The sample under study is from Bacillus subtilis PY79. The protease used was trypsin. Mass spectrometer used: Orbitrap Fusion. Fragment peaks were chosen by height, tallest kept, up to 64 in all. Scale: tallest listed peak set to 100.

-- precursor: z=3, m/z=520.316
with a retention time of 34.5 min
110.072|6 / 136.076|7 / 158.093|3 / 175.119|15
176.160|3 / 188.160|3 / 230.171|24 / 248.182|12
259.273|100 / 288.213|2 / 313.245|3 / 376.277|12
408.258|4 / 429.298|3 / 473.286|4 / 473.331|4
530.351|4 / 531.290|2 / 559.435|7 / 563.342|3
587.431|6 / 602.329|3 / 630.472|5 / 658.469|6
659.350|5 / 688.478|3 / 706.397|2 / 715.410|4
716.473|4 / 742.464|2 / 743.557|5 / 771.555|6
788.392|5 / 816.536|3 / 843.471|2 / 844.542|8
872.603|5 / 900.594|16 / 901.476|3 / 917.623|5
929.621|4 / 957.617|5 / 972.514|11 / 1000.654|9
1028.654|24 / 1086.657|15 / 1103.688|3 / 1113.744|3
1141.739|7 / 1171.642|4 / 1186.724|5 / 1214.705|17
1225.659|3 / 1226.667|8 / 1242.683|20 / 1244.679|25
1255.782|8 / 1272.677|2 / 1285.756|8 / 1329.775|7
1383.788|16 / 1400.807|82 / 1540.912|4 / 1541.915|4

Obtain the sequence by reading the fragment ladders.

Precursor at m/z 520.316 and 3+, hence neutral mass 1557.926 Da.

Start at 19.018 (water plus a proton) and follow the y series from the C-terminus:
y1 175.119: +156.101 = R
y 531.290: +356.171 = an unresolved gap
y 659.350: +128.060 = Q
y 788.392: +129.042 = E
y 901.476: +113.084 = L/I
y 972.514: +71.038 = A
Interval from the last y ion to the full peptide (MH+): 586.42 = K(+229.16) with the terminal +229.16

From a start of one proton (1.007), the b ions read from the N-terminal end:
b1 587.431: +586.424 = K(+229.16) with the terminal +229.16
b2 658.469: +71.038 = A
b3 771.555: +113.086 = L/I
b4 900.594: +129.039 = E
b5 1028.654: +128.060 = Q
b6 1141.739: +113.085 = L/I
b7 1255.782: +114.043 = N
MH+ minus water minus the last b ion: 285.14 = a mass that would fit E + R, or V + W

Across the two ladders, b 1255.782 to the complement of y 175.119: 129.04 = E

The assignment is (tmt)-K(tmt)ALEQLNER, and calculation gives its mass as 1557.924 Da. The ladders do not distinguish L from I.

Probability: 99%
Matched peaks: 230.171 tag ion, 1028.654 b5, 900.594 b4, 175.119 y1, 972.514 y8, 1000.654 a5, 1255.782 b7, 559.435 a1, 1141.739 b6, 771.555 b3, 587.431 b1, 658.469 b2, 743.557 a3, 872.603 a4, 788.392 y6, 630.472 a2, 659.350 y5, 901.476 y7, 158.093 y1-NH3, 1113.744 a6, 531.290 y4